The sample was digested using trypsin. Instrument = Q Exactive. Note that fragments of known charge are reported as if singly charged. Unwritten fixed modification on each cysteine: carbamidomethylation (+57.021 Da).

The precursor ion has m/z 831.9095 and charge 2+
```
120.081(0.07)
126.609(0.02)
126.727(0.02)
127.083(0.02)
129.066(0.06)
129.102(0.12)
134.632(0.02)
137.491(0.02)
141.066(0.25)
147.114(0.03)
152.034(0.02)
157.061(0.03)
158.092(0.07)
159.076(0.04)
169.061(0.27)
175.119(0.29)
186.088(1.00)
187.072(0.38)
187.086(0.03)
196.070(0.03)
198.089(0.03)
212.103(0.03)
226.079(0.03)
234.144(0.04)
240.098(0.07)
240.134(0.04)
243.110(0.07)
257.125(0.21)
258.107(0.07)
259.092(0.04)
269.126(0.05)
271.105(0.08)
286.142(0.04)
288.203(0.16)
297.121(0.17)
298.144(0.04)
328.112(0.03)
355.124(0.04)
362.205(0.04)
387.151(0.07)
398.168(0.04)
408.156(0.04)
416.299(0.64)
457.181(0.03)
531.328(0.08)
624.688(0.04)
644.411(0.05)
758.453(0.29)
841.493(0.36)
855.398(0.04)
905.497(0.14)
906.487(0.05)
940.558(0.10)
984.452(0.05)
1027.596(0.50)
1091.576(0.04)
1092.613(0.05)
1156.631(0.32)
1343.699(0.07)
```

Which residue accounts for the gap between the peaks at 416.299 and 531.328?
The gap equals 115.029 and corresponds to aspartate (D), which has a residue mass of 115.027.

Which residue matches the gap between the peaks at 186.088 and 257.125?
Delta = 71.037; match: alanine (A) (residue mass 71.037).

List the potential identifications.
ANAGEESVM[+15.9949]NLDKLR - 99%

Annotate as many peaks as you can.
| m/z | ion |
|---|---|
| 129.066 | int AG |
| 158.092 | a2 |
| 159.076 | int GE-CO |
| 169.061 | b2-NH3 |
| 175.119 | y1 |
| 186.088 | b2 |
| 187.072 | int GE |
| 240.098 | b3-NH3 |
| 243.110 | int NAG |
| 257.125 | b3 |
| 258.107 | int AGE |
| 259.092 | int EE |
| 288.203 | y2 |
| 297.121 | b4-NH3 |
| 387.151 | int AGEE |
| 416.299 | y3 |
| 531.328 | y4 |
| 644.411 | y5 |
| 758.453 | y6 |
| 841.493 | y7-CH4SO |
| 905.497 | y7 |
| 940.558 | y8-CH4SO |
| 1027.596 | y9-CH4SO |
| 1156.631 | y10-CH4SO |

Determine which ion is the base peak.
m/z 186.088 is labelled b2, which refers to the first 2 residues (AN), charge 1+.

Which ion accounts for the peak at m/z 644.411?
m/z 644.411 is identified as y5, representing the last 5 residues (LDKLR), charge 1+.